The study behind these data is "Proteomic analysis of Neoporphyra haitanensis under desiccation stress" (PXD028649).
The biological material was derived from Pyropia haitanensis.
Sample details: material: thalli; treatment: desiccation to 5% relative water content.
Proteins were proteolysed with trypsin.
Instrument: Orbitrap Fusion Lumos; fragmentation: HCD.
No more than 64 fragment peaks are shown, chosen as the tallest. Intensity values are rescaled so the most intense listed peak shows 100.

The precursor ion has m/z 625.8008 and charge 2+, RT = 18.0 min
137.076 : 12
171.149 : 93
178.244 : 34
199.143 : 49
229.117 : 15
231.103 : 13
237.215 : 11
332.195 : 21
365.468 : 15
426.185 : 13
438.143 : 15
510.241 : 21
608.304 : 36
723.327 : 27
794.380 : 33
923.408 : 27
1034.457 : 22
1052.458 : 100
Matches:
1. VVEEADFENAK (prob. 0.99)
Modifications: none
Calculated mass: 1249.5826 Da
Error: +3.5 ppm
Explained intensity: 76%
Bond coverage: 6 of 10
Assigned peaks: 1052.458 -> y_9, 171.149 -> a_2, 199.143 -> b_2, 608.304 -> y_5, 794.380 -> y_7, 923.408 -> y_8, 723.327 -> y_6, 1034.457 -> y_9-H2O, 332.195 -> y_3, 229.117 -> int VE